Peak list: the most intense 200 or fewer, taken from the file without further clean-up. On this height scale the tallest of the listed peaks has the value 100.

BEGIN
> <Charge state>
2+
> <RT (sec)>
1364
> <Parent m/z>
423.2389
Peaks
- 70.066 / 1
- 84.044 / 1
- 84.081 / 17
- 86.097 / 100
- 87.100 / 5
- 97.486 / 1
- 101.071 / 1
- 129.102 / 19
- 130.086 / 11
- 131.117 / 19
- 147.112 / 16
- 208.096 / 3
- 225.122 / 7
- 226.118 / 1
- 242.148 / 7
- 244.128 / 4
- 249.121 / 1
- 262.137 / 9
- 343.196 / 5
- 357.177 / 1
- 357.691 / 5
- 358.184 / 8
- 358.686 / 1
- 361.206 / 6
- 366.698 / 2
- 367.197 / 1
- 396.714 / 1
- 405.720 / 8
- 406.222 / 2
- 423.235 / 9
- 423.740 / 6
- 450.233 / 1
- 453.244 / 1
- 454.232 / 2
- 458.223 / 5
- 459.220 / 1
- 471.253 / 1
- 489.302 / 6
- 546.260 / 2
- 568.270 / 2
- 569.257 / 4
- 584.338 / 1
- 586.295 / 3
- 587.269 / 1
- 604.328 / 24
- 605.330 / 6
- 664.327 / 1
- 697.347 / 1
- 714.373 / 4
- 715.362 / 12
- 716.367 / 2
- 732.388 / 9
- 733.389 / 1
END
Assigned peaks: 147.112 -> y1 +K, 262.137 -> y2 +D, 361.206 -> y3 +V, 489.302 -> y4 +K, 604.328 -> y5 +D, 732.388 -> y6 +Q, 366.698 -> y6++, 242.148 -> b2 +LQ, 357.177 -> b3 +D, 584.338 -> b5 +KV, 129.102 -> y1-H2O, 130.086 -> y1-NH3, 244.128 -> y2-H2O, 343.196 -> y3-H2O, 714.373 -> y6-H2O, 715.362 -> y6-NH3, 357.691 -> y6-H2O++, 358.184 -> y6-NH3++, 225.122 -> b2-NH3, 423.235 -> prec++, 458.223 -> int DKVD, 471.253 -> int QDKV, 84.044 -> imm(Q-NH3), 84.081 -> imm(K-NH3), 86.097 -> imm(L/I), 101.071 -> imm(Q), 87.100 -> imm(L/I) 13C, 358.686 -> y6-NH3++ 13C, 367.197 -> y6++ 13C, 423.740 -> prec++ 13C, 605.330 -> y5 13C, 716.367 -> y6-NH3 13C, 733.389 -> y6 13C
Best hit: LQDKVDK
Confidence: 99%
Modifications: none
Calculated monoisotopic mass: 844.4654 Da
Share of listed intensity explained: 85%
Cleavages seen: 6 of 6
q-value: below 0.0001
From protein: Protein kinase C and casein kinase substrate in neurons protein 1 (PACSIN1, G7MRS0)
Taxon: Macaca mulatta
Order not fixed by the main ion series: none

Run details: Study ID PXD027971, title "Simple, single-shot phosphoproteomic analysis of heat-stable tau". The study covers Macaca mulatta and Rattus norvegicus. Sample details: material: dorsolateral prefrontal cortex; time: 25.3 years of age; age group: aged; extract: heat-stable fraction, total lysate (unenriched). enzyme=trypsin. Analysis was carried out on Q Exactive.